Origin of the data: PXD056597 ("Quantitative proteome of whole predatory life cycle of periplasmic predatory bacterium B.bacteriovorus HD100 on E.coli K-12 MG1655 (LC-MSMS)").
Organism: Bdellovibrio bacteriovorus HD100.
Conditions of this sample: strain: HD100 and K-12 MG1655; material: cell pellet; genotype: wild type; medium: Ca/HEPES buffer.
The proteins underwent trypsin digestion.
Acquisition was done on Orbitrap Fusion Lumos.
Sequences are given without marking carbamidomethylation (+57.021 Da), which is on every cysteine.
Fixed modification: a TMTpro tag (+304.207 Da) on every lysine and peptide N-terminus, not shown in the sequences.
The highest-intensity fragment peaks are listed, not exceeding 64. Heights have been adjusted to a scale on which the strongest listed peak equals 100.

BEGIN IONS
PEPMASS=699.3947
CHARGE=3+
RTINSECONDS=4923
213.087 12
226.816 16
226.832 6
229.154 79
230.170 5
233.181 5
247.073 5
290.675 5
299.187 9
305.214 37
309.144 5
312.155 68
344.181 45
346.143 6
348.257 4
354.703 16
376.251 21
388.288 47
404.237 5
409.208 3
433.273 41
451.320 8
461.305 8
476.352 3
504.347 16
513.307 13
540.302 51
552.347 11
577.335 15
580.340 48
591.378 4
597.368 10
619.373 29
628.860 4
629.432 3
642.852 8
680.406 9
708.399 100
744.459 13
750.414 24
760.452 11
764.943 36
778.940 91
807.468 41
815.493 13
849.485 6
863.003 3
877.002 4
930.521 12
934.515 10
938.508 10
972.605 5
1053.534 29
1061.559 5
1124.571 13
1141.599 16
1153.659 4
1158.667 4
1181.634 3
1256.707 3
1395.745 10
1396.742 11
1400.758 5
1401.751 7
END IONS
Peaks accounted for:
229.154 → y2 +PL
344.181 → y3 +D
540.302 → y5 +PV
972.605 → y6 +K
1158.667 → y8 +DA
376.251 → b1 +A
433.273 → b2 +G
580.340 → b3 +F
708.399 → b4 +Q
807.468 → b5 +V
938.508 → b6 +M
1053.534 → b7 +D
1124.571 → b8 +A
778.940 → b9 2+ +K
877.002 → b11 2+ +PV
934.515 → b12 2+ +D
750.414 → y11-NH3 2+
348.257 → a1
552.347 → a3
680.406 → a4
213.087 → internal DP
247.073 → internal MD
312.155 → internal PVD
346.143 → internal VMD
409.208 → internal PVDP
476.352 → internal AK-CO
504.347 → internal AK
619.373 → internal DAK
629.432 → internal KPV
744.459 → internal KPVD
305.214 → cleaved tag
Best match: AGFQVMDAKPVDPL (99%)
Modified residues: only the fixed ones; Elemental formula: C83[13C]14H156N18[15N]4O26S; Monoisotopic mass: 2095.1633 Da; Mass error: -0.5 ppm; Matched intensity: 71%; Cleavages seen: 11 of 13; Source protein: Galactokinase (lmbP, Q6MP39); Position in protein: 317-330; Species: Bdellovibrio bacteriovorus; Neutral mass: 2095.162 Da